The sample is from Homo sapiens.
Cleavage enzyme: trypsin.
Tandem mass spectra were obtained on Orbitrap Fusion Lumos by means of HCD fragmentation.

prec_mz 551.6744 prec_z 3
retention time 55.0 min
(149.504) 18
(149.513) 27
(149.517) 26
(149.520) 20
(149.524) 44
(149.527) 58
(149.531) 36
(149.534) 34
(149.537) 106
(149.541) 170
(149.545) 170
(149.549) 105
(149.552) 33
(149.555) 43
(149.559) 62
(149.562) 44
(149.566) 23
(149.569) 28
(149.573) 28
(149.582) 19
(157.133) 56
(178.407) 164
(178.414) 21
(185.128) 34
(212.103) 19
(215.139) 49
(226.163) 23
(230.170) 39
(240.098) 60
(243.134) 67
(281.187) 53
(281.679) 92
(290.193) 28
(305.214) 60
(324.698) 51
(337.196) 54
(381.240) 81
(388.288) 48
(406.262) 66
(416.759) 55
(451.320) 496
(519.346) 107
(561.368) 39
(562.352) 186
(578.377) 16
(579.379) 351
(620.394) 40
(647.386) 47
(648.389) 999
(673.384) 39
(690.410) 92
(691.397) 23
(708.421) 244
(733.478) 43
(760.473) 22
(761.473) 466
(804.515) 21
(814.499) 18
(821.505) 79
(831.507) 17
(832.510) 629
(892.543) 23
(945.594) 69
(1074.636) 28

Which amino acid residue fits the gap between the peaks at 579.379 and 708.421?
The step is 129.042; glutamate (E) has residue mass 129.043 and matches it.

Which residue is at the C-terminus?
Lysine, i.e. K.

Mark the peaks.
y1 451.32, y1 2+ 226.16, y2 579.38, y2 2+ 290.19, y3 708.42, y4 821.51, y5 892.54, b1 406.26, b2 519.35, b3 648.39, b4 761.47, b5 832.51, b6 945.59, b7 1074.64, y2-H2O 561.37, y2-NH3 562.35, y2-NH3 2+ 281.68, y3-H2O 690.41, y3-NH3 691.40, b5-H2O 814.50, a3 620.39, a4 733.48, a5 804.52, int IA-CO 157.13, int IA 185.13, int LE-CO 215.14, int LE 243.13, intact tag 305.21

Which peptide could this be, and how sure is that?
[+304.2071]-TLEIALEQK[+304.2071]
P(correct): 99%

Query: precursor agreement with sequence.
A theoretical m/z of 551.6741 puts the error at +0.5 ppm.

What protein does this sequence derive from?
ELKS/Rab6-interacting/CAST family member 1 (ERC1, Q8IUD2), residues 698 to 706.